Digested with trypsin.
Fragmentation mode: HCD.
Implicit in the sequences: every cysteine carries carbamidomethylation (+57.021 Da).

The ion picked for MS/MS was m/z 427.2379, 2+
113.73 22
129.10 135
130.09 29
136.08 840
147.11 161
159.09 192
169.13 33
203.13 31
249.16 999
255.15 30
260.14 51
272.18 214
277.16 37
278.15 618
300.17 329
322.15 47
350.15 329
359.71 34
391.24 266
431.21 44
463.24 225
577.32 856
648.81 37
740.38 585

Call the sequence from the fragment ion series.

Precursor m/z 427.2379, charge 2+, neutral mass 852.461 Da.

Beginning at water plus a proton (19.018), read the y ions from the C-terminus:
y1 147.11: +128.09 = K
y2 278.15: +131.04 = M
y3 391.24: +113.09 = L/I
y4 577.32: +186.08 = W
y5 740.38: +163.06 = Y
Step from the final y ion to the whole peptide (MH+): 113.09 = L/I

b series from the N-terminal end, starting value H+ (1.007):
b2 277.16: +276.15 = possibly L/I + Y
b3 463.24: +186.08 = W
MH+ - H2O - last b ion: 372.22 = residues left unassigned

The matching sequence is LYWLMK, which has a calculated mass of 852.457 Da. The steps do not tell L from I, so the letters chosen there are not shown by the ladders.

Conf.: 99%
Peak assignments: 249.16 -> a2, 577.32 -> y4, 136.08 -> immonium Y, 278.15 -> y2, 740.38 -> y5, 350.15 -> int(YW), 300.17 -> int(WL), 391.24 -> y3, 463.24 -> b3, 272.18 -> int(WL-CO), 159.09 -> immonium W, 147.11 -> y1, 129.10 -> y1-H2O, 260.14 -> y2-H2O, 322.15 -> int(YW-CO), 431.21 -> int(WLM), 277.16 -> b2, 130.09 -> y1-NH3